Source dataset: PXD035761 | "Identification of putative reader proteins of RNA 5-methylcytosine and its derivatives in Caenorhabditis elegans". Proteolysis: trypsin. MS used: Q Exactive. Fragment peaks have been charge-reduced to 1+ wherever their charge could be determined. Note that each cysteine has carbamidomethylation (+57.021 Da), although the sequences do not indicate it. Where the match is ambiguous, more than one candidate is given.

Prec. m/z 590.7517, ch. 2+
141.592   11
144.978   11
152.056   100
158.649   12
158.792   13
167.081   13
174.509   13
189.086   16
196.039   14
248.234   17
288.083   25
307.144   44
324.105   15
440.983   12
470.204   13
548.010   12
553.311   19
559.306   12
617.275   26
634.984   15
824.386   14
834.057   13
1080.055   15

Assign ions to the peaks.
307.144 -> y2+, 470.204 -> y3+, 617.275 -> y4+, 288.083 -> b3+

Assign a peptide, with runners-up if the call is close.
DGDYLFYCK, confident, 99%

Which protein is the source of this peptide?
Uncharacterized protein F42A8.1 (F42A8.1, Q09321), residues 202 to 210.

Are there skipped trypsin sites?
Count: 0.

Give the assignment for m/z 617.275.
The peak at m/z 617.275 belongs to y4+, i.e. the last 4 residues (FYCK), charge 1+.